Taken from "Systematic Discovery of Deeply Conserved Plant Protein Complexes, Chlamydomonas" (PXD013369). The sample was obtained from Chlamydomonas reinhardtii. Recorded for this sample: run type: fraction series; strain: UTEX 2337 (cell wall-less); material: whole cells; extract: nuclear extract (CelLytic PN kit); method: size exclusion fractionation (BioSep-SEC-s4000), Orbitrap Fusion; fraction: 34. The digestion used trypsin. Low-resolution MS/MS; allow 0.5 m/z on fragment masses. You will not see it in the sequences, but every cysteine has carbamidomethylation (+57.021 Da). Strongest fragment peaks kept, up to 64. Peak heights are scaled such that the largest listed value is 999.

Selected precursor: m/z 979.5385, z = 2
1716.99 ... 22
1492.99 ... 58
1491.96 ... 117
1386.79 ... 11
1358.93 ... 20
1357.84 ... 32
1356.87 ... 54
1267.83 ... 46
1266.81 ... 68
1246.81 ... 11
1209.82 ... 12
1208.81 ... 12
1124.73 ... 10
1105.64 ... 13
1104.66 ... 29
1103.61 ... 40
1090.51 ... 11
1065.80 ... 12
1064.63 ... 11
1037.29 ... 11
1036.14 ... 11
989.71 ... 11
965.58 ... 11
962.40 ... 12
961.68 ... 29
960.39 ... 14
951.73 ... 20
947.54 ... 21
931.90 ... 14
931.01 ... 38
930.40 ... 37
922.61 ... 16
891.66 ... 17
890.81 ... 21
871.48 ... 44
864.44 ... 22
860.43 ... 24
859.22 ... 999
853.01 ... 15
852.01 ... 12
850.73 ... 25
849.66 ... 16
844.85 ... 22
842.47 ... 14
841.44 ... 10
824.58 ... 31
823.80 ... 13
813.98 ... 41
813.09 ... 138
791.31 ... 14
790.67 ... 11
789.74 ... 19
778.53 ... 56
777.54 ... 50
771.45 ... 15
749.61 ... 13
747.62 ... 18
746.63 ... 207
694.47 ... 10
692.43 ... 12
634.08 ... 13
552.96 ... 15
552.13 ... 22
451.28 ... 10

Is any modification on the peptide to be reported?
No, nothing to report.

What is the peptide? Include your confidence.
LQPQPQPAQQAQALQLAK (confidence 99%)

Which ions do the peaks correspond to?
1266.81 y12
1491.96 y14
746.63 y14^2
1716.99 y16
859.22 y16^2
824.58 y8-H2O
1267.83 y12+i
1492.99 y14+i

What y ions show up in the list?
y12, y14 and y16.